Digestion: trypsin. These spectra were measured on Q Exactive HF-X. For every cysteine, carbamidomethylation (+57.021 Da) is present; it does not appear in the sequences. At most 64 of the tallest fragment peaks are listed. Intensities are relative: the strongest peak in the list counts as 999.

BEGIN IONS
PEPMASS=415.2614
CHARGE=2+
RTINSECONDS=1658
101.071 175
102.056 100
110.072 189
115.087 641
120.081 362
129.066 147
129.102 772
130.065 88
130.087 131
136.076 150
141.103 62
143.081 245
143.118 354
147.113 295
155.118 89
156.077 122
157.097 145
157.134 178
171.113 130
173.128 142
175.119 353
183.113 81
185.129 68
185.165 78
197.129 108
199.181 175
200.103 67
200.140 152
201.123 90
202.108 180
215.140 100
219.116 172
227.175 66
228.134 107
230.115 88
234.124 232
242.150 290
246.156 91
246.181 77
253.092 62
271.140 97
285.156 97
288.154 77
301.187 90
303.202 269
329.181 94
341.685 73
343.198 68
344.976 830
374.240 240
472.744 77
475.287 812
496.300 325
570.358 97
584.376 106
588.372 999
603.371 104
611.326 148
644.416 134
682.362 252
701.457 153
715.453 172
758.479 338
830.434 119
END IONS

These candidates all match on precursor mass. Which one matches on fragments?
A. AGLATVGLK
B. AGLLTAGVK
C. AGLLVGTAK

B: AGLLTAGVK.

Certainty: near certain, 99%
Assignments: 588.372: y6, 475.287: y5, 129.102: y1-H2O, 758.479: y8, 147.113: y1, 242.150: b3, 303.202: y3, 374.240: y4, 101.071: a2, 701.457: y7, 129.066: b2, 130.087: y1-NH3, 228.134: internal AGV, 570.358: y6-H2O, 329.181: internal TAGV, 230.115: internal TAG, 246.181: y2, 343.198: internal LTAG
Probable co-eluting peptide: AAGVNFADHLAR, charge 3, m/z 414.55; its peaks: 143.081: b2, 175.119: y1, 200.103: b3, 246.156: y2, 496.300: y4, 611.326: y5, 682.362: y6